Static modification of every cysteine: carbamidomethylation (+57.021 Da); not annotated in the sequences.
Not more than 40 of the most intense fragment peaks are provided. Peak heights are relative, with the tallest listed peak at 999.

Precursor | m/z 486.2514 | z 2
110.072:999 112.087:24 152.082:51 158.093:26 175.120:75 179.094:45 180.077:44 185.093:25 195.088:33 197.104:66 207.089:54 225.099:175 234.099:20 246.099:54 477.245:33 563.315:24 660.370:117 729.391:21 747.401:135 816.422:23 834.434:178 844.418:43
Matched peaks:
* 110.072 = imm. H
* 834.434 = y8
* 225.099 = b2
* 747.401 = y7
* 660.370 = y6
* 175.120 = y1
* 197.104 = a2
* 477.245 = precursor-H2O^2
* 158.093 = y1-NH3
* 112.087 = imm. R-NH3
* 816.422 = y8-H2O
* 729.391 = y7-H2O
Interpretation: HSSTALAQ(deam)R (prob. 0.90)
Mods: deamidation on Q8
Chemical formula: C39H66N14O15
Monoisotopic mass: 970.4832 Da
Precursor mass error: +5.2 ppm
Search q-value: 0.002
From protein: [histone H3]-lysine(9) N-methyltransferase (EHMT1, A0A9L0S4R7)

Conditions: This sample is of Equus caballus origin. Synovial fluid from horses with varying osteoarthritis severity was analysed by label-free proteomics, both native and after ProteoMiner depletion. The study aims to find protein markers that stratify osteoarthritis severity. Sample details: material: synovial fluid; extract: native (no depletion). enzyme=trypsin. The mass spectrometer was Q Exactive.